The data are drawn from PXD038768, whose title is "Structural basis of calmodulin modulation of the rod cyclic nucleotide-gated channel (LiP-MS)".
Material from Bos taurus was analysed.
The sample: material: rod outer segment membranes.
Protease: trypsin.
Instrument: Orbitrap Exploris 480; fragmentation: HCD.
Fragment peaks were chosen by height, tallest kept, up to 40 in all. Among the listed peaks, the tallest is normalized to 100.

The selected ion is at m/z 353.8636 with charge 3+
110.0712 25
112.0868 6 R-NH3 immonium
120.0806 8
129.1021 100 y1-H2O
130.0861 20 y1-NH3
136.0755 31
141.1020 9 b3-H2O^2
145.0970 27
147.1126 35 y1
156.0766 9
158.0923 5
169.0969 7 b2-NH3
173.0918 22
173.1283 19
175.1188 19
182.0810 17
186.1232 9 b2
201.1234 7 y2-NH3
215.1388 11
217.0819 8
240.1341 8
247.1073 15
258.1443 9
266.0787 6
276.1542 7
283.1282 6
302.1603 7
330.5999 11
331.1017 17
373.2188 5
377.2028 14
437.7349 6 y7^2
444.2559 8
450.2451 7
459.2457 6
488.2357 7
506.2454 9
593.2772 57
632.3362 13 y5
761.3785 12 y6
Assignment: GKLEEERAK (high)
Modifications: none
Elemental formula: C44H78N14O16
Calculated mass: 1058.5720 Da
Source protein: Guanine nucleotide-binding protein subunit beta-5 (GNB5, A0A3S5ZPL0)
Organism: Bos taurus
Precursor neutral mass: 1058.569 Da